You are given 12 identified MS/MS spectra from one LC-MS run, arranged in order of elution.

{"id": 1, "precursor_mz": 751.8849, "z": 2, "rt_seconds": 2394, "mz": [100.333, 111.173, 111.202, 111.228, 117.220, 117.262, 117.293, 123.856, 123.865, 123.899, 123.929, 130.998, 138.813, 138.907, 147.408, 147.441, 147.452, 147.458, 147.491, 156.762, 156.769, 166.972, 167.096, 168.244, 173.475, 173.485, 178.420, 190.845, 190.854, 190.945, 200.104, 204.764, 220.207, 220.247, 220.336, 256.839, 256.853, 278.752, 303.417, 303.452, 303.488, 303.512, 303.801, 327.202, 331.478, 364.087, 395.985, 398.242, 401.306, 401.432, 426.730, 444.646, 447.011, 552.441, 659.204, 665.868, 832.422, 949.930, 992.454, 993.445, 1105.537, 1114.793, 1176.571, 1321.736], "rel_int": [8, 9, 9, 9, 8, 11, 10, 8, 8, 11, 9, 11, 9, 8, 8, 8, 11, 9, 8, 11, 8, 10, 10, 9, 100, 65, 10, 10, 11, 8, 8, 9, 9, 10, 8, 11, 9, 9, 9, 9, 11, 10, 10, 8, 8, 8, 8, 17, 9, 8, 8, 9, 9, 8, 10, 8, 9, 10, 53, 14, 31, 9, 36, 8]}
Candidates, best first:
1) VVQAIC[+57.0215]ANEELTR [good]
Assignments:
327.202,b3
398.242,b4
832.422,y7
992.454,y8
1105.537,y9
1176.571,y10

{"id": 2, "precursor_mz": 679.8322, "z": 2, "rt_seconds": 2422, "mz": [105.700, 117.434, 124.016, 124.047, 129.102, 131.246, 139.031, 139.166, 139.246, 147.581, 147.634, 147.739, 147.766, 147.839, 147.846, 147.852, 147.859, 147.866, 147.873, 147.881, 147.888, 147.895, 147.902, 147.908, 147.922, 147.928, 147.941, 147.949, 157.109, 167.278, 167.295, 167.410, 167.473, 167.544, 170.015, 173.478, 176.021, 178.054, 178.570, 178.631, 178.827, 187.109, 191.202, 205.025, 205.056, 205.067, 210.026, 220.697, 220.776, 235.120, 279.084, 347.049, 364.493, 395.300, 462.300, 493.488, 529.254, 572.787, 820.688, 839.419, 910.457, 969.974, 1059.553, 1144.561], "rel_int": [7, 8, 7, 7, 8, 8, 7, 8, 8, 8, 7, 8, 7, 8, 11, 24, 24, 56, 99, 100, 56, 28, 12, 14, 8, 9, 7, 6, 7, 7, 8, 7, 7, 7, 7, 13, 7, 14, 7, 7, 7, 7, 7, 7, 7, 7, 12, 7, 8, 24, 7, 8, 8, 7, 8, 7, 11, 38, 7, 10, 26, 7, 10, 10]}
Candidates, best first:
1) DVPHAVEYATEK [good]
Assignments:
129.102,y1-H2O
187.109,a2
572.787,y10++
839.419,y7
910.457,y8
1144.561,y10

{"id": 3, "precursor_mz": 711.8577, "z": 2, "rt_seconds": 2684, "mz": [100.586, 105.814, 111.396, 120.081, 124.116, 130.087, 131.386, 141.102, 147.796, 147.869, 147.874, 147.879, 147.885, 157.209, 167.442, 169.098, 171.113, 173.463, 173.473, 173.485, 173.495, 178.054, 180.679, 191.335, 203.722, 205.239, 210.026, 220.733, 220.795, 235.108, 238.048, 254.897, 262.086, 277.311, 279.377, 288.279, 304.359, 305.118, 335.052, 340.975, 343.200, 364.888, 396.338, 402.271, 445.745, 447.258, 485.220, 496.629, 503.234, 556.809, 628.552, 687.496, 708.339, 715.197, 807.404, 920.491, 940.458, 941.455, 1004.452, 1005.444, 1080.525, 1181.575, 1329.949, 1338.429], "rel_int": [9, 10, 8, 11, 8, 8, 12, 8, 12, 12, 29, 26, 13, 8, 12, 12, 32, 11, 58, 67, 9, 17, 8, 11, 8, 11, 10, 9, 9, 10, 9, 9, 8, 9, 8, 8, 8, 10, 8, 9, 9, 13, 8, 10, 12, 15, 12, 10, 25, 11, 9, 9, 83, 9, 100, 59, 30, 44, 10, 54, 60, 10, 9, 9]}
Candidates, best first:
1) LGATC[+57.0215]LVTC[+57.0215]TGAAK [firm]
Assignments:
130.087,y1-NH3
171.113,b2
343.200,b4
447.258,y5
485.220,b5-H2O
503.234,b5
708.339,y7
807.404,y8
920.491,y9
1080.525,y10
1181.575,y11

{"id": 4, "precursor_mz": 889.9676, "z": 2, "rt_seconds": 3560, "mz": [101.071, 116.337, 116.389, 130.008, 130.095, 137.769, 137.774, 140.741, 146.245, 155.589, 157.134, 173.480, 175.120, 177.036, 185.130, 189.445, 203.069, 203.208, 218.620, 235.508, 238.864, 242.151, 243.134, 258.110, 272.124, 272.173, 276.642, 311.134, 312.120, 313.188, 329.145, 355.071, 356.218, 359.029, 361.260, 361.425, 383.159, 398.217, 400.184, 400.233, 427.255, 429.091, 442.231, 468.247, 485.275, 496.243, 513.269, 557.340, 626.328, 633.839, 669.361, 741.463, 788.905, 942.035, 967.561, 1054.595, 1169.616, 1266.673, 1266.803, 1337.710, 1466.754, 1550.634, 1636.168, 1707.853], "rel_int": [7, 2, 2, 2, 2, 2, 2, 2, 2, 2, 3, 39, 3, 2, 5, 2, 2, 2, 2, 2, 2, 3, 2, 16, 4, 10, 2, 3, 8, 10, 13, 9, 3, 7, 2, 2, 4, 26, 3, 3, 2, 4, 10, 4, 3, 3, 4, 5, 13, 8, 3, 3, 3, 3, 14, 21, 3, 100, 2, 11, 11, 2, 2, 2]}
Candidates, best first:
1) ALQEAPDSPEALATIPR [firm]
Assignments:
101.071,immonium Q
157.134,a2
175.120,y1
185.130,b2
242.151,internal LQ
258.110,internal QE
272.173,y2
311.134,internal QEA-H2O
313.188,b3
329.145,internal QEA
442.231,b4
485.275,a5
496.243,b5-NH3
513.269,b5
557.340,y5
633.839,y12++
669.361,y13++
741.463,y7
788.905,y15-H2O++
967.561,y9
1054.595,y10
1169.616,y11
1266.673,y12
1337.710,y13
1466.754,y14

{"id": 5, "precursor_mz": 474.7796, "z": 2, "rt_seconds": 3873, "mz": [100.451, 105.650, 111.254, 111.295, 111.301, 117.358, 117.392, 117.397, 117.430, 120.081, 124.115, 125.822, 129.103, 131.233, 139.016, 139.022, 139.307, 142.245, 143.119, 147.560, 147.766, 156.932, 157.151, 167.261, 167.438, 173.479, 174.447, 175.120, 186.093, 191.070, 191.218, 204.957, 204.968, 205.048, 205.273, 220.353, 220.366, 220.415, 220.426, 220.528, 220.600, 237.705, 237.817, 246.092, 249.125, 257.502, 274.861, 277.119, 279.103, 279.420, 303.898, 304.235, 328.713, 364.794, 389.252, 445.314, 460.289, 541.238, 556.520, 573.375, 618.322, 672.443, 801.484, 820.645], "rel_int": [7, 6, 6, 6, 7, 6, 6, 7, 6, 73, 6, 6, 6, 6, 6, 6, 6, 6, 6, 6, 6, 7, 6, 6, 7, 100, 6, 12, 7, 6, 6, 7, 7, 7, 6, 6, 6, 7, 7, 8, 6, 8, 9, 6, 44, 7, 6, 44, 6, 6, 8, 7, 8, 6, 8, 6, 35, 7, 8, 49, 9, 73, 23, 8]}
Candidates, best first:
1) FEVLATLR [firm]
Assignments:
120.081,immonium F
175.120,y1
249.125,a2
277.119,b2
389.252,y3
460.289,y4
573.375,y5
672.443,y6
801.484,y7

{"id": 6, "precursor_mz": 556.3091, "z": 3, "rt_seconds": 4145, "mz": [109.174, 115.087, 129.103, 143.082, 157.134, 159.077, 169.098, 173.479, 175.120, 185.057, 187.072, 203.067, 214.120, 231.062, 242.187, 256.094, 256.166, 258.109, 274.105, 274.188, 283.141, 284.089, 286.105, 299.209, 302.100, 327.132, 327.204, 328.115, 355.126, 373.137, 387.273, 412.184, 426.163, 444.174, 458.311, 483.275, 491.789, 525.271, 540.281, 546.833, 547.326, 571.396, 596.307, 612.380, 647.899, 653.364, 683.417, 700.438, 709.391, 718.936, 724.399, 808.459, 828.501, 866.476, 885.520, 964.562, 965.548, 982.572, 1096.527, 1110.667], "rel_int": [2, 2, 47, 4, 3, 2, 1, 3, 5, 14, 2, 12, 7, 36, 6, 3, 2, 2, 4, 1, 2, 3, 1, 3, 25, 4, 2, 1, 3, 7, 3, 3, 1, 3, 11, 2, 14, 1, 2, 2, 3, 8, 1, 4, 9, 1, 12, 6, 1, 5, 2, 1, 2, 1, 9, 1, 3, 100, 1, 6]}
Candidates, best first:
1) DDAAAIKPGQEIALVR [firm]
Assignments:
115.087,internal AA-CO
143.082,internal AA
159.077,internal DA-CO
175.120,y1
187.072,internal DA
203.067,a2
214.120,internal AAA
231.062,b2
242.187,internal IK
256.166,internal AAI
258.109,internal QE
274.105,a3
274.188,y2
283.141,internal PGQ
284.089,b3-H2O
302.100,b3
327.204,internal AAAI
355.126,b4-H2O
373.137,b4
387.273,y3
412.184,internal PGQE
426.163,b5-H2O
444.174,b5
458.311,y4
483.275,y9-NH3++
491.789,y9++
525.271,internal PGQEI
546.833,y10-H2O++
547.326,y10-NH3++
571.396,y5
596.307,b12-H2O++
612.380,y11++
647.899,y12++
683.417,y13++
700.438,y6
718.936,y14++
828.501,y7
885.520,y8
964.562,y9-H2O
965.548,y9-NH3
982.572,y9
1096.527,b11
1110.667,y10

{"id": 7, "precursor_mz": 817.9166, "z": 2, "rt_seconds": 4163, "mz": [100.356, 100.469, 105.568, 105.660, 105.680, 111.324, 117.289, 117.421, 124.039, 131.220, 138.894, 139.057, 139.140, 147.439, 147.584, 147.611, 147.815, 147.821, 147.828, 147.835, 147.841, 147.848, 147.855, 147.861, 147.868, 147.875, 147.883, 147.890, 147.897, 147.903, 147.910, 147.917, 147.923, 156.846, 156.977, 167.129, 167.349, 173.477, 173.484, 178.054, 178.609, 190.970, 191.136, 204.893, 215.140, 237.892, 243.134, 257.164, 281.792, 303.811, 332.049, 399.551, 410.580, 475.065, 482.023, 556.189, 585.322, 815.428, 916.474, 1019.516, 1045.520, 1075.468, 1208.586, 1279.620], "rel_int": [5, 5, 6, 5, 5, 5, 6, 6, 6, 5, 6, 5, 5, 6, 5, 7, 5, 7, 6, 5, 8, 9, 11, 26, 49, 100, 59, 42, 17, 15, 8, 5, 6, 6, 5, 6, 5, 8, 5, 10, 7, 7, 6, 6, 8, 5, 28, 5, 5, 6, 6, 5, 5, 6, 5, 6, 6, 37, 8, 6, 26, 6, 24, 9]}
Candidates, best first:
1) LEIAYETPLEDVSR [good]
Assignments:
215.140,a2
243.134,b2
815.428,y7
916.474,y8
1045.520,y9
1208.586,y10
1279.620,y11

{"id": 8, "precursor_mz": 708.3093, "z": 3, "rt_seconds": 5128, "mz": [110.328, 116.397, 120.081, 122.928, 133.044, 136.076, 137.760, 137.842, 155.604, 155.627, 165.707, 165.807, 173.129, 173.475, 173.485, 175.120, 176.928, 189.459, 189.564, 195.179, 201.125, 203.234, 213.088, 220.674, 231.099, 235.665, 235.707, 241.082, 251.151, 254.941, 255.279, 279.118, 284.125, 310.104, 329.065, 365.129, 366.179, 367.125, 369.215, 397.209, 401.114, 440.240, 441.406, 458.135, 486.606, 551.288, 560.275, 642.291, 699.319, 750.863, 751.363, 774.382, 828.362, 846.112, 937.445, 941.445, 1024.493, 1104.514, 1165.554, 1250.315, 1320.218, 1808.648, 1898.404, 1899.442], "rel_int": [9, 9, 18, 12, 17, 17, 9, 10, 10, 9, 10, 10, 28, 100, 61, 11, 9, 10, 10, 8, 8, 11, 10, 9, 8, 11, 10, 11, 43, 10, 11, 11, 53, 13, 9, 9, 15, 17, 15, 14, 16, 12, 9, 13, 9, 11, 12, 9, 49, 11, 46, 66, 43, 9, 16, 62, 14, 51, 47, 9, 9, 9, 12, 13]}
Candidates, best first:
1) EEC[+57.0215]GFPADLYLEGSDQHR [good]
Assignments:
120.081,immonium F
133.044,immonium C(cam)
136.076,immonium Y
175.120,y1
231.099,a2
241.082,b2-H2O
284.125,internal PAD
365.129,internal C[+57.0215]GF
397.209,internal PADL
401.114,b3-H2O
440.240,y3
458.135,b4-H2O
560.275,internal PADLY
642.291,y5
699.319,y6
750.863,y13++
828.362,y7
941.445,y8
1104.514,y9
Probable co-eluting peptide: LHDLYPFPEER (2+), giving b2 251.151, b3 366.179, y6 774.382, y7 937.445, y9 1165.554

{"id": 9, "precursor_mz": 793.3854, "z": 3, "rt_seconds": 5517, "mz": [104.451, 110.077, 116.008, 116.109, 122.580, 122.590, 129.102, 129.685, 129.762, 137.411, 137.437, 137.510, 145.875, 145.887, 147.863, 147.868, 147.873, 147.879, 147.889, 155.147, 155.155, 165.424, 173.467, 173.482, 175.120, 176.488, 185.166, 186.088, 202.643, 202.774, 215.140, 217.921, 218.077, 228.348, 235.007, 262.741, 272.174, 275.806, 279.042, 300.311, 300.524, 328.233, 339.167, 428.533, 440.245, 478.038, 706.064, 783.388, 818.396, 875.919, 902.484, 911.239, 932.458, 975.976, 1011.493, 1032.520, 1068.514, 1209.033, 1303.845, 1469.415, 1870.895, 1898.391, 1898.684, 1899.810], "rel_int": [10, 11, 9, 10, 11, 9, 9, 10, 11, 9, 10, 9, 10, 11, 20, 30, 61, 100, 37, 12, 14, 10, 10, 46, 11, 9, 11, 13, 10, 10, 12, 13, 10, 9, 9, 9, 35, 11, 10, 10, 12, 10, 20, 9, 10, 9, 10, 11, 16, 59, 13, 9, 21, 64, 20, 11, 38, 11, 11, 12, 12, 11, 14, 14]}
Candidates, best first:
1) ELNASIDAILTSDQTGSDDTRR [good]
Assignments:
175.120,y1
215.140,a2
339.167,b3-H2O
818.396,y15++
875.919,y16++
932.458,y17++
975.976,y18++
1011.493,y19++
1068.514,y20++

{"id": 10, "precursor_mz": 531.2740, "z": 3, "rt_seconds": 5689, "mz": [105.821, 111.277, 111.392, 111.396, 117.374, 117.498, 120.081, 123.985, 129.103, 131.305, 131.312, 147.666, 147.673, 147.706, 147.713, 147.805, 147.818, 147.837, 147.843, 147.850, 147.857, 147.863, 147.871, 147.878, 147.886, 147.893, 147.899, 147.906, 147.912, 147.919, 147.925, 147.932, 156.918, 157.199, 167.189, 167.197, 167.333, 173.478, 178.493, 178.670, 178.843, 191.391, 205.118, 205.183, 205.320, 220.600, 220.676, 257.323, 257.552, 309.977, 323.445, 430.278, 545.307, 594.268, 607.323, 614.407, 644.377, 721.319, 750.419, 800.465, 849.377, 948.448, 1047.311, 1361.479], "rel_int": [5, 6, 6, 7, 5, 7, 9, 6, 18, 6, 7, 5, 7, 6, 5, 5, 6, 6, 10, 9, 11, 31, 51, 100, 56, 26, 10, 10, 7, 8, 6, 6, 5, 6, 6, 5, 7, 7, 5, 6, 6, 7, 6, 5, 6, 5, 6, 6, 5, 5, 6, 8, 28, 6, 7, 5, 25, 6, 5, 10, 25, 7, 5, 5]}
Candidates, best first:
1) KEGGSFDAGVVDALAR [good]
Assignments:
120.081,immonium F
430.278,y4
545.307,y5
644.377,y6
721.319,b7
800.465,y8
849.377,b9
948.448,b10

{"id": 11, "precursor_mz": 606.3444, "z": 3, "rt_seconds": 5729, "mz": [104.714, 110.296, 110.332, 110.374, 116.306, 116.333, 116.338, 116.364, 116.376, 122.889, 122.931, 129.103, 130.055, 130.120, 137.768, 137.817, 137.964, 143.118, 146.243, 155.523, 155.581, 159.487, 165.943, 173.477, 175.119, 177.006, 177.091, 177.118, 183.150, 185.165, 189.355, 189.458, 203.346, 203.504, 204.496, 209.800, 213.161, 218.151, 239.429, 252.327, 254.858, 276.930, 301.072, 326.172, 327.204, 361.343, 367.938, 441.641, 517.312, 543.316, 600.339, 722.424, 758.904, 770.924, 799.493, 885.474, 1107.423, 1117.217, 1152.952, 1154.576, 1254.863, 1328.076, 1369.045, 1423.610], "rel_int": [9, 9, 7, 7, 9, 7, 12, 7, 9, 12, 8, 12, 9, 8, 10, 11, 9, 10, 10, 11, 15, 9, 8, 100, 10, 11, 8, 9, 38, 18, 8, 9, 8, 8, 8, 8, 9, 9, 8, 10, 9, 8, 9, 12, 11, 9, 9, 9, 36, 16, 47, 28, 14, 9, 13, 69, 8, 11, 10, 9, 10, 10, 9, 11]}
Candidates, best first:
1) VLNPLGQPIDGLGPLDAK [good]
Assignments:
129.103,y1-H2O
185.165,a2
213.161,b2
218.151,y2
326.172,internal PID
327.204,b3
543.316,y5
600.339,y6
722.424,b7
885.474,y9

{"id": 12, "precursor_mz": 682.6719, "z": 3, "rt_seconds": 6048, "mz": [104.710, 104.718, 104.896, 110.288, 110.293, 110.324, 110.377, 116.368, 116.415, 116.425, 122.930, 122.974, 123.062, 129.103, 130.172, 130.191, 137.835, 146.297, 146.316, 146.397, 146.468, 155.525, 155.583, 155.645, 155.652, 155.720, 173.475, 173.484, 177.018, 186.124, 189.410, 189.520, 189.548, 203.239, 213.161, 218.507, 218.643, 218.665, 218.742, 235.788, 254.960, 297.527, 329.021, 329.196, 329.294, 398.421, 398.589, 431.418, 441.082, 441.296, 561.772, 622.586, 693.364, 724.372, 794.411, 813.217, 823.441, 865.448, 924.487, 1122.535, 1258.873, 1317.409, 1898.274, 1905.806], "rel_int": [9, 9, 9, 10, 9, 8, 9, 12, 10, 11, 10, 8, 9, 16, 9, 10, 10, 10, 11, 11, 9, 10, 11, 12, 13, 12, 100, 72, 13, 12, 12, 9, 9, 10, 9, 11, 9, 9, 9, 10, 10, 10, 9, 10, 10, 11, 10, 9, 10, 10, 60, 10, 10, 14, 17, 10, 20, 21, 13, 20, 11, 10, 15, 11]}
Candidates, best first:
1) GKFDYLVTPC[+57.0215]ATC[+57.0215]TATIK [good]
Assignments:
129.103,y1-H2O
186.124,b2
561.772,y10++
693.364,y6
724.372,b6
794.411,y7
823.441,b7
865.448,y8
924.487,b8
1122.535,y10

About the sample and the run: Source species: Nitratidesulfovibrio vulgaris str. Hildenborough. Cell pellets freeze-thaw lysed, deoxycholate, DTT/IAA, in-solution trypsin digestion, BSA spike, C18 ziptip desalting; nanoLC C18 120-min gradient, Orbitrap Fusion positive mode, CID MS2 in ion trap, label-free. The proteins had been digested by trypsin. Tandem mass spectra were obtained on Orbitrap Fusion by means of HCD fragmentation.